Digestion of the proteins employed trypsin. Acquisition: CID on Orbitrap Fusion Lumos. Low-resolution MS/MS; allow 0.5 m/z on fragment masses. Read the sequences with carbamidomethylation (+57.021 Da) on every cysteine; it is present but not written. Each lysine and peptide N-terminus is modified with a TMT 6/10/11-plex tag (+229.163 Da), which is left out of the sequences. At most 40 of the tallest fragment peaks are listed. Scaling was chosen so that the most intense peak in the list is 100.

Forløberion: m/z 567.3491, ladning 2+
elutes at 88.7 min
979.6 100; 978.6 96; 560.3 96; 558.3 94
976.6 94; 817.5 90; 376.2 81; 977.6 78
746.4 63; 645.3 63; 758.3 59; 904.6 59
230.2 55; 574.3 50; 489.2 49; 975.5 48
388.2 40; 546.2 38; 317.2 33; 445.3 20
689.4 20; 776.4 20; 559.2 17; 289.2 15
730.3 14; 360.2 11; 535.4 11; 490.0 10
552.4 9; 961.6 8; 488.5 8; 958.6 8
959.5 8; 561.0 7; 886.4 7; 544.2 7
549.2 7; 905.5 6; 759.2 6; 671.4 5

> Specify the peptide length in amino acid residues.
It has 7 residues.

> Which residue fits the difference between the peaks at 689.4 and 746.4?
The interval measures 57.0 and matches glycine (G), residue mass 57.0.

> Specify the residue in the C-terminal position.
Lysine, symbol K.

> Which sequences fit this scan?
SAGEALK - 99%

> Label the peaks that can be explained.
- a1, 289.2
- b1, 317.2
- a2, 360.2
- y1, 376.2
- b2, 388.2
- b3, 445.3
- y2, 489.2
- parent-H2O 2+, 558.3
- y3, 560.3
- b4, 574.3
- b5, 645.3
- y4-H2O, 671.4
- y4, 689.4
- a6, 730.3
- y5, 746.4
- b6, 758.3
- b6 M+1, 759.2
- y6, 817.5

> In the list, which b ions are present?
b1, b2, b3, b4, b5 and b6.

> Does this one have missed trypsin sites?
None present.

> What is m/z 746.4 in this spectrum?
For m/z 746.4, the assignment is y5: the last 5 residues (GEALK), charge 1+.

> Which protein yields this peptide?
Ketohexokinase (Khk, Q02974), residues 203 to 209; it is shared, with other genes numbering 1.